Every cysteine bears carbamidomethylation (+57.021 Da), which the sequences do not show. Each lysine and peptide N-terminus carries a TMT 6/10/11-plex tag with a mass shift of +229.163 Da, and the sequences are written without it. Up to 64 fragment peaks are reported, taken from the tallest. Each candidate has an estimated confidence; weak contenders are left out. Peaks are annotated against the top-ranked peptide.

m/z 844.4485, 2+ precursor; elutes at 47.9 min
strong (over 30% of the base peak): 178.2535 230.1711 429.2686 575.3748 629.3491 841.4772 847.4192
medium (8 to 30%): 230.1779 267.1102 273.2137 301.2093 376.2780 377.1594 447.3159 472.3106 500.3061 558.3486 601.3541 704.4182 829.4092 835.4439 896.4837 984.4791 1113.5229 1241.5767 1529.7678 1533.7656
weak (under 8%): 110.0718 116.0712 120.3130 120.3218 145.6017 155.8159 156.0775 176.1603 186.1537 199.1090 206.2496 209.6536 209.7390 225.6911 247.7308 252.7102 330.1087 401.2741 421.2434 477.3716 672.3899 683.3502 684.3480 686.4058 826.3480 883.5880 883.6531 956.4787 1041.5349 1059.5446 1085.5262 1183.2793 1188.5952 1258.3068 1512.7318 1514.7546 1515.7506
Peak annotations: 376.2780 y1 +K | 447.3159 y2 +A | 575.3748 y3 +Q | 704.4182 y4 +E | 841.4772 y5 +H | 421.2434 y5^2 | 1059.5446 y6 +W[Dioxidation] | 1188.5952 y7 +E | 301.2093 b1 +A | 429.2686 b2 +Q | 500.3061 b3 +A | 629.3491 b4 +E | 847.4192 b5 +W[Dioxidation] | 984.4791 b6 +H | 1113.5229 b7 +E | 1241.5767 b8 +Q | 558.3486 y3-NH3 | 686.4058 y4-H2O | 1041.5349 y6-H2O | 829.4092 b5-H2O | 273.2137 a1 | 401.2741 a2 | 472.3106 a3 | 601.3541 a4 | 956.4787 a6 | 1085.5262 a7 | 835.4439 p-H2O^2 | 267.1102 internal HE | 110.0718 imm. H | 230.1711 intact tag
Candidate peptides:
* AQAEW[Dioxidation]HEQAK - good
Modifications: dioxidation on W5
Intensity explained: 76%
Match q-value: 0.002
From protein: Major membrane immunogen, membrane-anchored lipoprotein (Dhaf_1503, B8FP30)
Position in protein: 232-241
Taxon: Desulfitobacterium hafniense
Stretches of unproven order: none

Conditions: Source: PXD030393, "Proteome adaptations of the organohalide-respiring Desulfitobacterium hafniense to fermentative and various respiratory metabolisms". Biological source: Desulfitobacterium hafniense DCB-2. Sample conditions: strain: DCB-2; material: cells; extract: OFF-Gel peptide fraction; fraction: 05. Digestion: trypsin. The instrument was Orbitrap Fusion Lumos, and the fragmentation method was HCD.